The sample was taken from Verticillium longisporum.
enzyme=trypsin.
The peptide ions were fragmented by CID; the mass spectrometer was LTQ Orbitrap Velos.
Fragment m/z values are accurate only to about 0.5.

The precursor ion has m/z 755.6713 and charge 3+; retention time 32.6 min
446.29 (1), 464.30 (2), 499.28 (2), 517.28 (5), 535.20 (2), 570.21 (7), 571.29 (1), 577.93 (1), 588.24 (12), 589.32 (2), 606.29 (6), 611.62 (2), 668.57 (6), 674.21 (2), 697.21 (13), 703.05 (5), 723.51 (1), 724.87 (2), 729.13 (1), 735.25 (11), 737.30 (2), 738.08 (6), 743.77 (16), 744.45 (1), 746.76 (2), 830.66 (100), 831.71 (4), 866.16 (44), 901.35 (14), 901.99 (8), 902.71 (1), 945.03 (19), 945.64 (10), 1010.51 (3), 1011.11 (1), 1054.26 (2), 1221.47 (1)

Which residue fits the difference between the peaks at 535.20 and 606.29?
They sit 71.09 apart, and that matches alanine (A) (residue mass 71.04).

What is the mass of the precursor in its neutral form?
Subtract 1.00728 from the m/z and multiply the result by 3: 2263.992 Da.

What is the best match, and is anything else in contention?
GTSMSAAPNINPNYYAHDADR (99%)

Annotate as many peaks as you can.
{"b6-H2O": 517.28, "b6": 535.20, "b7-H2O": 588.24, "b7-H2O isotope": 589.32, "b7": 606.29, "y10^2": 611.62, "y19-H2O^3": 697.21, "y14^2": 830.66, "y15^2": 866.16, "y16^2": 901.35, "y17^2": 945.03}